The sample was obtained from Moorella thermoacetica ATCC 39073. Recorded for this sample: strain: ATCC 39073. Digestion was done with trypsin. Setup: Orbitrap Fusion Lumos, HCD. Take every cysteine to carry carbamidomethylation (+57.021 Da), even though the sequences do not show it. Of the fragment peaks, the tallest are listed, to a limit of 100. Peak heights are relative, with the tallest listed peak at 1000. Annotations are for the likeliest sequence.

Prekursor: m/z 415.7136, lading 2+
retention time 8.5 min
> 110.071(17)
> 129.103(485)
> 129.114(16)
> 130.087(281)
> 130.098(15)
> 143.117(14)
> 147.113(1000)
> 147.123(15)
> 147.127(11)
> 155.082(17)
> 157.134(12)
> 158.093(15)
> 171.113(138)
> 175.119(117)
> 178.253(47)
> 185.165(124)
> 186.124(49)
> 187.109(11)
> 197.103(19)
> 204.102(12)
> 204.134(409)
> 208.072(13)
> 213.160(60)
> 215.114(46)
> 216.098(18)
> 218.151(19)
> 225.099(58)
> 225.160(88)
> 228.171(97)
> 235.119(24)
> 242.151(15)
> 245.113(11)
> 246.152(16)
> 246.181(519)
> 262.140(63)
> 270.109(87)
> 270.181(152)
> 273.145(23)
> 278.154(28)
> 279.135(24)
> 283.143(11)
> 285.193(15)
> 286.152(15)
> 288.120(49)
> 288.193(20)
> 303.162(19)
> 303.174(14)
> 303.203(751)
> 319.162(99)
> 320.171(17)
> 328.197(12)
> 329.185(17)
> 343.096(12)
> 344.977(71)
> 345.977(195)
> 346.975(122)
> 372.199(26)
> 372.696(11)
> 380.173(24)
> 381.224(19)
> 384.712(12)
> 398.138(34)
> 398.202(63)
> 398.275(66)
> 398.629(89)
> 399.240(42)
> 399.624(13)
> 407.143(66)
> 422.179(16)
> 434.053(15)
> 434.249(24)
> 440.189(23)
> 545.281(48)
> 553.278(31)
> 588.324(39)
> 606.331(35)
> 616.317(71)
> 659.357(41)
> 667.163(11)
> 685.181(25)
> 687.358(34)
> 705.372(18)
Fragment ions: y1 147.113; y2 278.154; y5 606.331; y6²⁺ 372.199; b2 225.099; b4 440.189; b5 553.278; y1-H2O 129.103; y1-NH3 130.087; y5-H2O 588.324; b4-H2O 422.179; a2 197.103; internal SQL 329.185; imm H 110.071
Best match: SHSQLMK
How sure: fairly high, 90%
Mods: none
Precursor error: +1.2 ppm
Backbone bonds with an ion: 5 of 6
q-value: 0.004
Precursor neutral mass: 829.413 Da
Peptide ends: one end was not made by the enzyme